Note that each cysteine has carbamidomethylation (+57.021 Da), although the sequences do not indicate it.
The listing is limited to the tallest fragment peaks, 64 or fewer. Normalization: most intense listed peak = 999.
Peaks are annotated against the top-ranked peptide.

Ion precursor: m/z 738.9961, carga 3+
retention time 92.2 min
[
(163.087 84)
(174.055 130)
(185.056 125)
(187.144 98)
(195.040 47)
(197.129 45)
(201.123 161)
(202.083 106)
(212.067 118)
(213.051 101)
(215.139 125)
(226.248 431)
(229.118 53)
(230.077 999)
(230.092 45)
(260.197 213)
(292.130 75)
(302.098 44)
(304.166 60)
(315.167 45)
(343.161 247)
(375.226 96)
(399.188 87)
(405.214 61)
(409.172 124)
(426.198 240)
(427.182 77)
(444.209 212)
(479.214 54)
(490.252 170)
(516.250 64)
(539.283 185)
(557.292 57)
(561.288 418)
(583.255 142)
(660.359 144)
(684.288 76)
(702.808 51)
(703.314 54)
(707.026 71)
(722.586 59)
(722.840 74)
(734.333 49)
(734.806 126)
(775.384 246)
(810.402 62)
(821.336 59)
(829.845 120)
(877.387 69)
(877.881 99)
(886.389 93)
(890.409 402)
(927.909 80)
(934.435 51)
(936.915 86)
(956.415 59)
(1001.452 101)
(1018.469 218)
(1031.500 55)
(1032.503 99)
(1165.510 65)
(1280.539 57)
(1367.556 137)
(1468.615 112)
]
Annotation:
260.197	y2
375.226	y3
490.252	y4
561.288	y5
660.359	y6
775.384	y7
890.409	y8
1018.469	y9
1165.510	y10
583.255	y10^2
1280.539	y11
1367.556	y12
684.288	y12^2
1468.615	y13
734.806	y13^2
829.845	y14^2
886.389	y15^2
936.915	y16^2
230.077	b2
343.161	b3
444.209	b4
557.292	b5
1001.452	y9-NH3
702.808	y13-CH4SO^2
821.336	y14-NH3^2
877.387	y15-H2O^2
877.881	y15-NH3^2
927.909	y16-H2O^2
212.067	b2-H2O
213.051	b2-NH3
426.198	b4-H2O
427.182	b4-NH3
539.283	b5-H2O
202.083	a2
315.167	a3
187.144	LT-CO internal
197.129	LT-H2O internal
201.123	DI-CO internal
215.139	LT internal
229.118	DI internal
292.130	W[Trp->Kynurenin]T internal
302.098	ADD internal
304.166	LW[Trp->Kynurenin] internal
405.214	TLW[Trp->Kynurenin] internal
703.314	y13-CH4SO^2 M+1
Match: DNLTLW[Trp->Kynurenin]TSDM[Oxidation]QDDVADDIK
P(correct): 0.90
Not ruled out: none in contention
Molecular formula: C91H143N23O39S; Calculated monoisotopic mass: 2213.9634 Da; Mass error: +1.4 ppm; Intensity explained: 79%; Backbone bonds with an ion: 16 of 18; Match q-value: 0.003; Residues the ladder does not order: D1-N2, I18-K19

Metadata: Source species: Arabidopsis thaliana. Experimental condition: strain: Col-0; genotype: wild type; material: shoot; treatment: abscisic acid (ABA); dose: 50 µM; time: 90 min; extract: phosphopeptide enrichment (HAMMOC). enzyme=trypsin. Instrument and fragmentation method: Q Exactive, HCD.